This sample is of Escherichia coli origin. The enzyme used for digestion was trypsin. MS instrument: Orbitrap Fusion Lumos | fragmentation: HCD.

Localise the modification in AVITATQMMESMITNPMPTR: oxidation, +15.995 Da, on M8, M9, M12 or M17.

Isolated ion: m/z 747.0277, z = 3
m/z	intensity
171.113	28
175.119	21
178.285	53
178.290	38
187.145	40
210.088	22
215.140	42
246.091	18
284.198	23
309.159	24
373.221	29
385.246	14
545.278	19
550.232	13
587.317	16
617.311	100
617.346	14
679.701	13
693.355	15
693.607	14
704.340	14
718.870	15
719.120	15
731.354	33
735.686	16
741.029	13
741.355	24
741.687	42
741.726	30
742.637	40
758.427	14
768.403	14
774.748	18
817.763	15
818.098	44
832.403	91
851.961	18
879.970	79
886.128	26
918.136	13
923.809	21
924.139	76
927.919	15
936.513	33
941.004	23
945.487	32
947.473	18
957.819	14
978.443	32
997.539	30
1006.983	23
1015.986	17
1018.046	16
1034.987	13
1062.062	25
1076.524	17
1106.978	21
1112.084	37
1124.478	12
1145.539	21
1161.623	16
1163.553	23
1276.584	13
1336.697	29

y5 at 617.311, y6 at 731.354 and y7 at 832.403 can be matched with the modification on M17, but not with it on M12. The signal assigned to y5 at 617.311, y6 at 731.354 and y7 at 832.403 is compatible with M17 and not with M9. M17 fits y5 at 617.311, y6 at 731.354 and y7 at 832.403; the alternative, M8, fails to. The residue carrying it is M17: AVITATQMMESMITNPM(ox)PTR.

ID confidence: confident
Peak annotations: [(171.113, "b2"), (175.119, "y1"), (284.198, "b3"), (309.159, "y5^2"), (373.221, "y3"), (385.246, "b4"), (617.311, "y5"), (731.354, "y6"), (741.029, "precursor-H2O^3"), (741.355, "precursor-NH3^3"), (741.687, "precursor-NH3^3 iso1"), (768.403, "y7-CH4SO"), (832.403, "y7"), (927.919, "y16^2"), (945.487, "y8"), (947.473, "b9"), (978.443, "y17^2"), (1034.987, "y18^2"), (1076.524, "b10"), (1145.539, "b11-H2O"), (1163.553, "b11"), (1276.584, "b12-H2O")]